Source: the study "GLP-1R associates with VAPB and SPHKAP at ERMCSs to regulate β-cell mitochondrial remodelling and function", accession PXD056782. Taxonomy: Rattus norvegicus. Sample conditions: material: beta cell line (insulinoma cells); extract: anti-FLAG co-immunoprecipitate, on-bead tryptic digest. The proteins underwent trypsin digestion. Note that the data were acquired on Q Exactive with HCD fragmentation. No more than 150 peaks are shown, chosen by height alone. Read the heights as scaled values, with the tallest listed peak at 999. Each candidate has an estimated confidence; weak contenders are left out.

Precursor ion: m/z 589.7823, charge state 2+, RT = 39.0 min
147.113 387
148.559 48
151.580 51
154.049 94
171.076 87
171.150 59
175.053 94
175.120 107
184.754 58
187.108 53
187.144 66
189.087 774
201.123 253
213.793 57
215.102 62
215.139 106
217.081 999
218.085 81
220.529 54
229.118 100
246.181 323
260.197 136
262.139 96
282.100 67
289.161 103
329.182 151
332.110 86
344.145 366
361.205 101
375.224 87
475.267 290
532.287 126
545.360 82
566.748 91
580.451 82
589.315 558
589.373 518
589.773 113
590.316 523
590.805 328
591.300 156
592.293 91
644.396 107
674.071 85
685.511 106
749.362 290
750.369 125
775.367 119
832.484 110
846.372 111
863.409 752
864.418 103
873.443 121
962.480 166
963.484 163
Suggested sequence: SEVNGTSEDIK 99%
Modifications: none | Chemical formula: C47H79N13O22 | Theoretical neutral mass: 1177.5463 Da | Share of listed intensity explained: 43% | Measured neutral mass: 1177.550 Da | Stretches of unproven order: S1-E2, G5-E8
Peak annotations:
y(1) 147.113
y(2) 260.197
y(3) 375.224
y(7) 749.362
y(8) 863.409
y(9) 962.480
b(2) 217.081
a(2) 189.087
int(EV-CO) 201.123
int(EV) 229.118
int(SED) 332.110
b(2) iso1 218.085
y(7) iso1 750.369
y(8) iso1 864.418
y(9) iso1 963.484